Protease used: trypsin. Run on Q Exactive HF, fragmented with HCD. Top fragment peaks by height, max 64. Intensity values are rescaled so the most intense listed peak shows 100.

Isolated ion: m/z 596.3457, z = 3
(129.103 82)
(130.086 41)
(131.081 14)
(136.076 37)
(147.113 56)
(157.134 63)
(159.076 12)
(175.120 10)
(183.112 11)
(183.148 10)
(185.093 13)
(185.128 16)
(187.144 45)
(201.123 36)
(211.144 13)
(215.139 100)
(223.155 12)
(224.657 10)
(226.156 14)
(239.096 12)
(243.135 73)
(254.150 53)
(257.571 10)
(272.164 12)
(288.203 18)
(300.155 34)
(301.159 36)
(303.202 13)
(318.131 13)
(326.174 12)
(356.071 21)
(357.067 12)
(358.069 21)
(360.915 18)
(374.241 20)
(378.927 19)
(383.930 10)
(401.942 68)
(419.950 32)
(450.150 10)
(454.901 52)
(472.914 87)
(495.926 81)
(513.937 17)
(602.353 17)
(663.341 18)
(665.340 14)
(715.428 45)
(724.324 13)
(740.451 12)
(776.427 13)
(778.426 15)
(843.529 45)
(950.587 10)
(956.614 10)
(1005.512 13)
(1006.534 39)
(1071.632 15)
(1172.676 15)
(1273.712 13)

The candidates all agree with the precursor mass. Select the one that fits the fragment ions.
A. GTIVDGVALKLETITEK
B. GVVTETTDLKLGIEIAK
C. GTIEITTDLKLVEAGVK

Option C.

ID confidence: very high
Marked peaks: y1 at 147.113, y3 at 303.202, y4 at 374.241, y6 at 602.353, y7 at 715.428, y8 at 843.529, y9 at 956.614, y10 at 1071.632, y11 at 1172.676, y12 at 1273.712, b2 at 159.076, b3 at 272.164, y1-H2O at 129.103, y1-NH3 at 130.086, y5-H2O^2+ at 243.135, b3-H2O at 254.150, a2 at 131.081, int. VEA at 300.155, int. TTD at 318.131